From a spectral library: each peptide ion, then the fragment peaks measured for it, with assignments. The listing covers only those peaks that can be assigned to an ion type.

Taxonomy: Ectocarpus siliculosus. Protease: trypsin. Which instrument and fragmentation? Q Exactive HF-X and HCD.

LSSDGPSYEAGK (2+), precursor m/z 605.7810
84.08 188 imm(K-NH3)
86.10 941 imm(L/I)
102.06 112 imm(E)
129.10 369 y1-H2O
130.09 107 y1-NH3
136.08 233 imm(Y)
147.11 281 y1
173.13 999 a2
183.11 128 b2-H2O
201.12 551 b2
204.13 180 y2
270.11 150 int. DGP
275.17 222 y3
404.21 153 y4
751.36 251 y7
808.38 424 y8
923.42 188 y9
1010.45 418 y10
1097.47 291 y11
Chance of being right: 99%